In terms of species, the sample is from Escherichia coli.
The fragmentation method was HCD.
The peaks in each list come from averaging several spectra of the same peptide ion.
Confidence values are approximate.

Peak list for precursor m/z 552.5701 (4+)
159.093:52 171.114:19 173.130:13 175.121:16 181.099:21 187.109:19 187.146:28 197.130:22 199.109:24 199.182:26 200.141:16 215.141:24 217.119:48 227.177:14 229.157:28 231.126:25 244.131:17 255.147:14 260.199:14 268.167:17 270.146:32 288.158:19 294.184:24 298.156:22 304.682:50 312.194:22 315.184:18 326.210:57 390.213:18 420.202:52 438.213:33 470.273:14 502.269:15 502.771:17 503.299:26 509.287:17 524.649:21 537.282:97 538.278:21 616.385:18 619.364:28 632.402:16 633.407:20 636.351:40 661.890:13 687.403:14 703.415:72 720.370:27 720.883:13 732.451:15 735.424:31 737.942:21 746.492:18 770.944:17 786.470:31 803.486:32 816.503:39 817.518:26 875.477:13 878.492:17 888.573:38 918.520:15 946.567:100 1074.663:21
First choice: DGKHVVPTLWKPEIFSLIK (0.99)
PTMs: none
Calculated monoisotopic mass: 2206.2514 Da
Intensity explained: 34%
Order not shown by the fragments: D1-H4, T8-W10, P12-S16, I18-K19
Labelled peaks:
159.093 → immonium W
187.146 → y3(2+)
260.199 → y2
294.184 → int PTL-H2O
312.194 → int PTL
420.202 → b4-H2O
438.213 → b4
509.287 → a5
524.649 → y13(3+)
537.282 → b5
538.278 → b5+i
636.351 → b6
737.942 → y12(2+)
786.470 → y13(2+)
946.567 → y8
1074.663 → y9